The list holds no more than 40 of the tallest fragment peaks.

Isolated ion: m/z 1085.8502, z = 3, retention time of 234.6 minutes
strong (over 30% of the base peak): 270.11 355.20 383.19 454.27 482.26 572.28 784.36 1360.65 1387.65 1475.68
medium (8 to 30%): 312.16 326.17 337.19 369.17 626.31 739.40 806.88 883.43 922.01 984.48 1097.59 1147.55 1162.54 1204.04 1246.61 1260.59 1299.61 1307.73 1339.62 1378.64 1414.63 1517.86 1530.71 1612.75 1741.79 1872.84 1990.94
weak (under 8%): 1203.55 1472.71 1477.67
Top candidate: VPDGLPSALEQLYMEHN(+0.98)NVYTVPDSYFR
Assignment confidence: 95%
Elemental formula: C147H215N35O47S
Calculated mass: 3254.5230 Da
Mass error: +1.8 ppm
Bond coverage: 15 of 27
Observed mass: 3254.529 Da
Peak labels:
- 572.28: y4
- 784.36: y6
- 883.43: y7
- 984.48: y8
- 1147.55: y9
- 1246.61: y10
- 1360.65: y11
- 1475.68: y12
- 1612.75: y13
- 806.88: y13(2+)
- 1741.79: y14
- 1872.84: y15
- 1203.55: y19(2+)
- 1387.65: y23(2+)
- 1472.71: y25(2+)
- 312.16: b3
- 369.17: b4
- 482.26: b5
- 1378.64: y23-H2O(2+)
- 454.27: a5
- 270.11: PDG internal
- 355.20: GLPS internal
- 383.19: PDGL internal
- 626.31: PSALEQ internal

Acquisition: The biological source of the sample is Homo sapiens. Recorded for this sample: material: high-grade serous ovarian tumour tissue; clinical group: high-grade serous ovarian cancer. The peptides come from proteins digested with trypsin. The spectra were recorded with HCD fragmentation.